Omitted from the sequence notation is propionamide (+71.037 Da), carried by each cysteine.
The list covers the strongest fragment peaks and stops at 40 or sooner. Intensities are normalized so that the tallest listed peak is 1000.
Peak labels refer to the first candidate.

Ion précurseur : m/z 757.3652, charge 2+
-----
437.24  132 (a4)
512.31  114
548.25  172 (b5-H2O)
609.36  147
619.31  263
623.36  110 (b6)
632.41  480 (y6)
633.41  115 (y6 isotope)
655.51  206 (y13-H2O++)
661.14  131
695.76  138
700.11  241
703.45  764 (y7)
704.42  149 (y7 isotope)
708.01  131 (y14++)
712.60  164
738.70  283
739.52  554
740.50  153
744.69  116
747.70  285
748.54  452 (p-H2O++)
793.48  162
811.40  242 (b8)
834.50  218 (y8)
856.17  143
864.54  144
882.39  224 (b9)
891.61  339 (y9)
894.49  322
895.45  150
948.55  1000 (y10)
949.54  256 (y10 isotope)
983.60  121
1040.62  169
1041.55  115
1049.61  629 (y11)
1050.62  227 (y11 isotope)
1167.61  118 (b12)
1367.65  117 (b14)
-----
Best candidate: VSDYTGGMAGDITVK
ID confidence: high
PTMs: none; Elemental formula: C64H104N16O24S; Calculated monoisotopic mass: 1512.7130 Da; Precursor mass error: +1.9 ppm; Explained intensity: 61%; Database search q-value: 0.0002; Neutral mass: 1512.716 Da

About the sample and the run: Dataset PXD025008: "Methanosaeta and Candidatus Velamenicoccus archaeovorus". Experimental condition: run type: fraction series; organism: Methanosaeta and Candidatus Velamenicoccus archaeovorus (enrichment culture); material: cells; medium: methanogenic medium with limonene as carbon source; extract: 10 000 S pellet (10kS cells); fraction: gel slice 04. Digestion was done with trypsin. Mass spectrometer: LTQ Orbitrap Velos. Fragmentation method: CID. Fragment m/z values are accurate only to about 0.5.